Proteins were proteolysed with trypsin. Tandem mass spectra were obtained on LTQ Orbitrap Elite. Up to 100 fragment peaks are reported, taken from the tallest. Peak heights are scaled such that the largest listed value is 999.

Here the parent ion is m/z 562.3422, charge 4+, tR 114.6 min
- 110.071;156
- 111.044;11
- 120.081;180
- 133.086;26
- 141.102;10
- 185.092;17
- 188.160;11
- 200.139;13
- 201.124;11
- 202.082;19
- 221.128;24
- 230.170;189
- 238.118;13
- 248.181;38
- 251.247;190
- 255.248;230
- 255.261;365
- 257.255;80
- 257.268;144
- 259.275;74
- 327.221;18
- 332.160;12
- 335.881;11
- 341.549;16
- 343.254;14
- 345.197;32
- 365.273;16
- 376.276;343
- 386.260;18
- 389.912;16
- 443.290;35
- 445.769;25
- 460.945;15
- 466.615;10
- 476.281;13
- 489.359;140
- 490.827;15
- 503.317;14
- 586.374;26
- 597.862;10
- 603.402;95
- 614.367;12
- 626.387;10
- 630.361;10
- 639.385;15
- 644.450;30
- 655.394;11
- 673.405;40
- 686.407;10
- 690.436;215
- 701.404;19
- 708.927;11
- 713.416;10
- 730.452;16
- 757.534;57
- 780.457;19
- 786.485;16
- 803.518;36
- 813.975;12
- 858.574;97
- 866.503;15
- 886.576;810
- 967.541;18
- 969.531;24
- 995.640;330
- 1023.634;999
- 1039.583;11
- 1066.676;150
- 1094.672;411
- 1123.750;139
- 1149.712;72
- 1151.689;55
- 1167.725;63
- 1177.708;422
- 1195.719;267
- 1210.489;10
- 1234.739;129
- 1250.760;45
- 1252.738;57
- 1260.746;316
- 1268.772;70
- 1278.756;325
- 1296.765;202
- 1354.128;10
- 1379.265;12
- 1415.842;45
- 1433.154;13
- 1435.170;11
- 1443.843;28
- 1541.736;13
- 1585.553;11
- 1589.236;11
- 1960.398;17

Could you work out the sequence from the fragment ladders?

The neutral mass is 2245.340 Da for the 4+ precursor at m/z 562.3422.

Reading from the C-terminal end, the y series starts at water plus a proton (19.018):
y1 376.276: +357.258 = K(+229.16)
y2 489.359: +113.083 = L/I
y3 603.402: +114.043 = N
y4 690.436: +87.034 = S
y5 803.518: +113.082 = L/I
The gap from the last y ion to the whole peptide (MH+) is 1442.83, which corresponds to residues not identified by this step

The b series is read from the N-terminus and starts from a proton (1.007):
b2 644.450: +643.443 = a gap, perhaps G + K(+229.16), after taking off the terminal +229.16
b3 757.534: +113.084 = L/I
b4 886.576: +129.042 = E
b5 1023.634: +137.058 = H
b6 1094.672: +71.038 = A
b7 1195.719: +101.047 = T
b8 1296.765: +101.046 = T
b9 1443.843: +147.078 = F

These steps get as far as <gap 643.443>LEHATTFLSNLK(tmt), leaving the gaps open. Leu and Ile weigh the same, so both are written L.

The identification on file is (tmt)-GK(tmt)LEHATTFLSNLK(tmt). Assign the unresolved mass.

(tmt)-GK(tmt) accounts for the 643.443 gap (calc. 643.442).
Whole peptide: calculated 2245.340 Da, measured 2245.340.

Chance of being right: 99%
Fragment annotation: 110.071 (immonium H) | 120.081 (immonium F) | 201.124 (LS internal) | 202.082 (SN internal) | 230.170 (whole tag) | 376.276 (y1+) | 489.359 (y2+) | 503.317 (b5-H2O++) | 586.374 (y3-NH3+) | 603.402 (y3+) | 644.450 (b2+) | 673.405 (y4-NH3+) | 690.436 (y4+) | 713.416 (b9-H2O++) | 757.534 (b3+) | 786.485 (y5-NH3+) | 803.518 (y5+) | 886.576 (b4+) | 995.640 (a5+) | 1023.634 (b5+) | 1066.676 (a6+) | 1094.672 (b6+) | 1167.725 (a7+) | 1177.708 (b7-H2O+) | 1195.719 (b7+) | 1268.772 (a8+) | 1278.756 (b8-H2O+) | 1296.765 (b8+) | 1415.842 (a9+) | 1443.843 (b9+)